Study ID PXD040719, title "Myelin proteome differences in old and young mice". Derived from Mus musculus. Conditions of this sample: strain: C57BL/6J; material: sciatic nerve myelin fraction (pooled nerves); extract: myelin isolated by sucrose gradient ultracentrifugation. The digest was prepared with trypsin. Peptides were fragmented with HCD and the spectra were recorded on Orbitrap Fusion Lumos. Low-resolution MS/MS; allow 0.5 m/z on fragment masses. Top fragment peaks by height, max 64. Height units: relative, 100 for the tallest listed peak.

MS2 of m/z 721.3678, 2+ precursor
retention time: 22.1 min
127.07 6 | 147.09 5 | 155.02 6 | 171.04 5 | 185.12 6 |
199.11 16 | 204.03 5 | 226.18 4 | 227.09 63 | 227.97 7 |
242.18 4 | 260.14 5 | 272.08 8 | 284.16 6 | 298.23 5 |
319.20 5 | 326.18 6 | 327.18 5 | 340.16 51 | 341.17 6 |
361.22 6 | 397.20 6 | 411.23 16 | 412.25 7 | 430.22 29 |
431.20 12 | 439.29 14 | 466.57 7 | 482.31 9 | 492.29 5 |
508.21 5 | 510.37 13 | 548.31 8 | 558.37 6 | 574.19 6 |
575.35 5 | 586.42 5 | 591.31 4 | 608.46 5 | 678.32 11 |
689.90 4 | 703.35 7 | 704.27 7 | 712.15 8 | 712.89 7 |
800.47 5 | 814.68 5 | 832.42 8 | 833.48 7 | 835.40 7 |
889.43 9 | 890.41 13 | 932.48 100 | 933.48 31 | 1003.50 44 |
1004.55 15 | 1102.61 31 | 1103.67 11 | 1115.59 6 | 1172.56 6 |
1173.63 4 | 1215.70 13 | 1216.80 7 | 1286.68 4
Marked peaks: 319.20: y3 +GSR; 548.31: y6 +GTA; 835.40: y9 +SAE; 932.48: y10 +P; 1003.50: y11 +A; 1102.61: y12 +V; 1215.70: y13 +I; 608.46: y13++; 227.09: b2 +PE; 340.16: b3 +I; 439.29: b4 +V; 510.37: b5 +A; 492.29: b5-H2O; 199.11: a2; 411.23: a4; 482.31: a5; 712.15: prec-H2O++; 933.48: y10 iso1; 1004.55: y11 iso1; 1103.67: y12 iso1; 1216.80: y13 iso1
Best match: PEIVAPSAEGTAGSR
Conf.: 0.99
Mods: none
Molecular formula: C60H100N18O23
Matched intensity: 62%
Cleavages seen: 7 of 14
Species: Mus musculus
Observed mass: 1440.721 Da
Specificity: one end was not made by the enzyme
Stretches of unproven order: P1-E2, S7-E9, G10-A12, G13-R15